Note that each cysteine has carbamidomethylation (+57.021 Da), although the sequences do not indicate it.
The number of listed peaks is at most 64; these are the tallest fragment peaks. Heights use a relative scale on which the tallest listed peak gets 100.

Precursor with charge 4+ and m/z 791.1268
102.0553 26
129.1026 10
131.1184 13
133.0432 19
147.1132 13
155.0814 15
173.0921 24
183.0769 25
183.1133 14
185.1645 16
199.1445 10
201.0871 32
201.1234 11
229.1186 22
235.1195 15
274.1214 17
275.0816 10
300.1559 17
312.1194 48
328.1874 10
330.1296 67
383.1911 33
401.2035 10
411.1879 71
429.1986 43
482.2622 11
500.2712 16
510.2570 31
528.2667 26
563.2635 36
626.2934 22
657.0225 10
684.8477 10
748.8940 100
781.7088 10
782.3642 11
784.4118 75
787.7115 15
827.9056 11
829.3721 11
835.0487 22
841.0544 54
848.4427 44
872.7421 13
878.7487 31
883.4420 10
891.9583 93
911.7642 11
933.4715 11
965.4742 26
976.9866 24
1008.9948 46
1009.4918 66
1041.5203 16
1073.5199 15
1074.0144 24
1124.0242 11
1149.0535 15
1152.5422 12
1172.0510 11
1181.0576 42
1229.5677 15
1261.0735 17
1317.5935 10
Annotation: 102.0553 = a_1; 129.1026 = y_1-H2O; 133.0432 = immonium C(cam); 147.1132 = y_1; 173.0921 = a_2; 183.0769 = b_2-H2O; 199.1445 = int VV; 201.0871 = b_2; 201.1234 = int EV-CO; 229.1186 = int EV; 274.1214 = int LC; 275.0816 = int CGG; 300.1559 = int AEV; 312.1194 = b_3-H2O; 328.1874 = int EVV; 330.1296 = b_3; 401.2035 = a_4; 411.1879 = b_4-H2O; 429.1986 = b_4; 500.2712 = a_5; 510.2570 = b_5-H2O; 528.2667 = b_5; 748.8940 = y_12++; 784.4118 = y_13++; 787.7115 = y_21+++; 841.0544 = y_22+++; 848.4427 = y_14++; 878.7487 = y_23+++; 883.4420 = y_15-NH3++; 891.9583 = y_15++; 911.7642 = y_24+++; 933.4715 = y_16-CH4SO++; 965.4742 = y_16++; 976.9866 = y_17-CH4SO++; 1008.9948 = y_17++; 1009.4918 = y_17++ 13C; 1041.5203 = y_18-CH4SO++; 1073.5199 = y_18++; 1074.0144 = y_18++ 13C; 1149.0535 = y_21-CH4SO++; 1152.5422 = y_20++; 1172.0510 = y_21-H2O++; 1181.0576 = y_21++; 1261.0735 = y_22++
Best match: EAEVVLCGGTESM[Oxidation]SQAPYCVRNVRFGTK
Estimated confidence: 99%
Chemical formula: C132H213N39O45S3
Monoisotopic mass: 3160.4740 Da
Precursor error: +1.3 ppm
Cleavages seen: 15 of 27
Source protein: 3-ketoacyl-CoA thiolase, mitochondrial (ACAA2, P42765)
Protein positions: 110-137
Neutral mass: 3160.478 Da
Order taken from the database: E1-A2, G9-T10, P17-T27

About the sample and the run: organism=Homo sapiens. Recorded for this sample: method: Q Exactive, LC-MS/MS. Proteolysis: trypsin. Which fragmentation method? HCD.